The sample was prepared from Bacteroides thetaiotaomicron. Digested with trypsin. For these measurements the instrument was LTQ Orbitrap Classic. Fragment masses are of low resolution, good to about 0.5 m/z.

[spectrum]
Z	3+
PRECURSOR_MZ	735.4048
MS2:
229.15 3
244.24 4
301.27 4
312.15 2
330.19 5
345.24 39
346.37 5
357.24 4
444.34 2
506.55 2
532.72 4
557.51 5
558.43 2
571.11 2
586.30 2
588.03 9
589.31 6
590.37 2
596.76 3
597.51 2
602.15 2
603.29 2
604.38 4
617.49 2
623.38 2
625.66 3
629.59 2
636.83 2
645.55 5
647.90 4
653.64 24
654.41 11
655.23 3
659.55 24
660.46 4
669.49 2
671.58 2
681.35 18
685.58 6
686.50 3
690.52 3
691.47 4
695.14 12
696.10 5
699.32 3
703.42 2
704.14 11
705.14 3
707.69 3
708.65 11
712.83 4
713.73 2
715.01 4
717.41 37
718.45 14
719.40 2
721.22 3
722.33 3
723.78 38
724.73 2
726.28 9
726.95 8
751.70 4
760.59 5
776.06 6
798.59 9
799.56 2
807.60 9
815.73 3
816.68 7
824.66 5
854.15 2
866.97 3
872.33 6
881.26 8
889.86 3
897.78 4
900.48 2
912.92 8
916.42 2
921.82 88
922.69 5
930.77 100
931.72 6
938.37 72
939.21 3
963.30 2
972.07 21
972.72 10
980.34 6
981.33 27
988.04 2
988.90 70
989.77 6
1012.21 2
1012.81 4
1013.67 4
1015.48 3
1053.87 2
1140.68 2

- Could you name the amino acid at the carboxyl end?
  Lysine, written K.

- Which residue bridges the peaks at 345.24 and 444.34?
  Between the peaks lies a gap of 99.10, matching valine (V), for which the residue mass is 99.07.

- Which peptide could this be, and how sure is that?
  VETPARPANQQDVIQLVTPK
ID confidence: 99%

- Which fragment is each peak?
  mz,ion
930.77,b_17^2+
921.82,b_17-18^2+
938.37,y_17^2+
988.90,y_18^2+
345.24,y_3
981.33,b_18^2+
659.55,y_18^3+
972.07,b_18-18^2+
695.14,b_13-18^2+
704.14,b_13^2+
798.59,y_7
685.58,y_6
776.06,y_14^2+
330.19,b_3
557.51,y_5
244.24,y_2
229.15,b_2
686.50,y_6 iso1
799.56,y_7 iso1
854.15,y_15^2+
444.34,y_4
1140.68,y_10
558.43,y_5 iso1